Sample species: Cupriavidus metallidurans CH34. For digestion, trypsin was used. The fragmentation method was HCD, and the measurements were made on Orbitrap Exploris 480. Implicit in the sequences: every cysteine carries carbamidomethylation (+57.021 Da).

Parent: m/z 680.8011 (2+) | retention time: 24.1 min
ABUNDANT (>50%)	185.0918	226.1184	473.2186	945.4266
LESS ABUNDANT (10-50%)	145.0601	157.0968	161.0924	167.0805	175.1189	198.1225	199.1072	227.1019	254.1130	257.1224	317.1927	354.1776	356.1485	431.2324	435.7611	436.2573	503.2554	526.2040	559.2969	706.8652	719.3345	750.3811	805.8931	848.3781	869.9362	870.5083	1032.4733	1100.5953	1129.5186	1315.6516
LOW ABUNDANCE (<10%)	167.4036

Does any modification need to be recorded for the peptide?
No, there is none to report.

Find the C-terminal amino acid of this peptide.
Arginine (R)

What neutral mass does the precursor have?
By the relation M = (m/z − 1.00728) × 2, M is 1359.588 Da.

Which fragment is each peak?
945.4266 y9; 473.2186 y9(2+); 719.3345 y7; 1032.4733 y10; 1129.5186 y11; 175.1189 y1; 848.3781 y8; 317.1927 y3; 503.2554 y5; 145.0601 b2

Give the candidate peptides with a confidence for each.
SGSPSPESEADAAR
Confidence: secure, 99%
Could also be: -

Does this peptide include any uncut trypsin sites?
No, none.

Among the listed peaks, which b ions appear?
b2.

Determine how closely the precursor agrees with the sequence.
The m/z calculates to 680.8024, so the error is -1.9 ppm.

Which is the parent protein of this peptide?
Deoxyribodipyrimidine photo-lyase (phr, Q1LJQ8), residues 2 to 15.